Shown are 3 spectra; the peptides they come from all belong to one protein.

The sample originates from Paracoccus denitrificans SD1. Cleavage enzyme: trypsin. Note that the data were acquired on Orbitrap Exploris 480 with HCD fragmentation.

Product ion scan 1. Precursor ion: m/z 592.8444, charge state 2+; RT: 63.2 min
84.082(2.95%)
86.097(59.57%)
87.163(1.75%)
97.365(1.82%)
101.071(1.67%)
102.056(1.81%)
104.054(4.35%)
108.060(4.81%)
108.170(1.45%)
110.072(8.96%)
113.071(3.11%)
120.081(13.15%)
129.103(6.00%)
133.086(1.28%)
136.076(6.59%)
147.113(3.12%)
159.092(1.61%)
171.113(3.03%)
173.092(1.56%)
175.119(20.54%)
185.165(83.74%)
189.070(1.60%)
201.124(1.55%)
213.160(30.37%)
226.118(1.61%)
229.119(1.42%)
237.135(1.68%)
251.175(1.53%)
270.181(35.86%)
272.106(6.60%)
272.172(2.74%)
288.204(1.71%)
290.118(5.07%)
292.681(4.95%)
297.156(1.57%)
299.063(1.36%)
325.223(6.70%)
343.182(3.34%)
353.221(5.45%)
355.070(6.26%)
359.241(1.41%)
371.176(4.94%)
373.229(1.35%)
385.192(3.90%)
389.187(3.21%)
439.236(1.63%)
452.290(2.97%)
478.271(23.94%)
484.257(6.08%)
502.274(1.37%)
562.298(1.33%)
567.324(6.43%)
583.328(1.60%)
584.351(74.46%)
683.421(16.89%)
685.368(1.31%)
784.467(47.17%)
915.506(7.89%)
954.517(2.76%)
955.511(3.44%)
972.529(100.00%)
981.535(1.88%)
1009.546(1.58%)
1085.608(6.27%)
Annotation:
y1 +R	175.119
y2 +L	288.204
y3 +A	359.241
y5 +PQ	584.351
y5^2	292.681
y6 +V	683.421
y7 +T	784.467
y8 +M	915.506
y9 +G	972.529
y10 +L	1085.608
b2 +VL	213.160
b3 +G	270.181
b5 +MT	502.274
y5-17	567.324
y9-18	954.517
y9-17	955.511
b5-18	484.257
b6-18	583.328
a2	185.165
LG internal	171.113
GM internal	189.070
TV internal	201.124
PQ internal	226.118
GMT-18 internal	272.106
GMT internal	290.118
PQA internal	297.156
GMTV internal	389.187
Imm-L/I	86.097
Imm-Q	101.071
Imm-M	104.054
Plausible peptides: {"VLGMTVPQALR": "confident"}

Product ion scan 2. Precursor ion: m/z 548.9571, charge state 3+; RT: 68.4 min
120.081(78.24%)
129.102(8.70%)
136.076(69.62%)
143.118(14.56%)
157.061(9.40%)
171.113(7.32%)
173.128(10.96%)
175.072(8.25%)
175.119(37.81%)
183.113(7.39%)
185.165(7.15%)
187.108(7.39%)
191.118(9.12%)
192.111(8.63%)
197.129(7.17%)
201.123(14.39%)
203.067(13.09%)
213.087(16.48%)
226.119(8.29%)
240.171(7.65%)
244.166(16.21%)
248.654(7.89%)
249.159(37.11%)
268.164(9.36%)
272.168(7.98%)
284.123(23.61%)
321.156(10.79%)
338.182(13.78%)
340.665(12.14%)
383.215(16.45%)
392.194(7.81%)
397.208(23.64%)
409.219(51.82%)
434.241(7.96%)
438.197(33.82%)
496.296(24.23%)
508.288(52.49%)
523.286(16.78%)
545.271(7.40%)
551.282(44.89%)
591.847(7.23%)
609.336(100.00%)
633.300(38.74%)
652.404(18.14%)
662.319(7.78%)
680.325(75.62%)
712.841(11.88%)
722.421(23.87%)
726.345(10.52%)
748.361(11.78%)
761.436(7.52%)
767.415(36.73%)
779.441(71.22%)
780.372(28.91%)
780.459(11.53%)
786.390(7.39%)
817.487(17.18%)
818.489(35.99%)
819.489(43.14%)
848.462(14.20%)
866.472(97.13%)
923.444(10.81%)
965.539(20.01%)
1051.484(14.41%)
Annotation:
y1 +R	175.119
y2 +Y	338.182
y3 +A	409.219
y4 +V	508.288
y5 +T	609.336
y6 +L	722.421
y7 +G	779.441
y8 +S	866.472
y9 +V	965.539
b2 +PD	213.087
b3 +A	284.123
b5 +PG	438.197
b6 +I	551.282
b7 +E	680.325
b10 +VSG	923.444
y2-17	321.156
y3-17	392.194
y7-18	761.436
y8-18	848.462
b7-18	662.319
a6	523.286
GI-28 internal	143.118
GI internal	171.113
TV-28 internal	173.128
TV-18 internal	183.113
VS internal	187.108
TV internal	201.123
APG internal	226.119
PGI internal	268.164
PGIE internal	397.208
Imm-Y	136.076
Plausible peptides: {"PDAPGIEVSGLTVAYR": "confident"}

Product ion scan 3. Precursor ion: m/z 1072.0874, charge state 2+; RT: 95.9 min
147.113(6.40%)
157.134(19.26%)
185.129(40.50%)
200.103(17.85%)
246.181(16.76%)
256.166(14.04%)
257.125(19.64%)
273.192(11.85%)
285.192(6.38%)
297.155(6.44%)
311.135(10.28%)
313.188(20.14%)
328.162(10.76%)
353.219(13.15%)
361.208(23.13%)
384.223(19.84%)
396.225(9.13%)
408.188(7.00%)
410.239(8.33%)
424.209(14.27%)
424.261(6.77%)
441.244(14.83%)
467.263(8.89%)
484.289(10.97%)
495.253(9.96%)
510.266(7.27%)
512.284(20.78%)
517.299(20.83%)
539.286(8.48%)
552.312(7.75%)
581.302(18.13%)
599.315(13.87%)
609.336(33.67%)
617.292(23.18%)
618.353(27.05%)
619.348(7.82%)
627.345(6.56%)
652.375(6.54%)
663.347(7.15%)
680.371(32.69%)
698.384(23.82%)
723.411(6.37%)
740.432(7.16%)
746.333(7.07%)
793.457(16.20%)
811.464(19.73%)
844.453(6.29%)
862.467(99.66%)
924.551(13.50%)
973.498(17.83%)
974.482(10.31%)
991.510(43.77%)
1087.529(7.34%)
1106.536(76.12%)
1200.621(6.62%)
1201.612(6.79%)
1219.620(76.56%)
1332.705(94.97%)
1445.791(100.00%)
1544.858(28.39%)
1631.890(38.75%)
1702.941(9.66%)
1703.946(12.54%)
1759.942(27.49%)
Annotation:
y1 +K	147.113
y2 +V	246.181
y3 +D	361.208
y5 +GV	517.299
y8 +PFT	862.467
y9 +E	991.510
y10 +D	1106.536
y11 +L	1219.620
y12 +L	1332.705
y13 +I	1445.791
y14 +V	1544.858
y15 +S	1631.890
y16 +A	1702.941
y17 +G	1759.942
b2 +AL	185.129
b3 +A	256.166
b4 +Q	384.223
b5 +G	441.244
b6 +A	512.284
b7 +S	599.315
b8 +V	698.384
b9 +I	811.464
b10 +L	924.551
y8-18	844.453
y9-18	973.498
y9-17	974.482
y11-18	1201.612
b6-17	495.253
b7-18	581.302
b8-18	680.371
b9-18	793.457
a2	157.134
a6	484.289
AQ internal	200.103
AQG internal	257.125
LAQ internal	313.188
AQGA internal	328.162
PFTGVD internal	617.292
y16 iso1	1703.946
Plausible peptides: {"ALAQGASVILLDEPFTGVDVK": "confident"}

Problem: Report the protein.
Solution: ABC transporter related protein (Pden_1258, A1B1G9).

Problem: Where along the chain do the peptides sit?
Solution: PDAPGIEVSGLTVAYR (2-17), VLGMTVPQALR (66-76), ALAQGASVILLDEPFTGVDVK (156-176).

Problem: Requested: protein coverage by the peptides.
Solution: The sequence coverage is 48 of 289 residues, equal to 17%.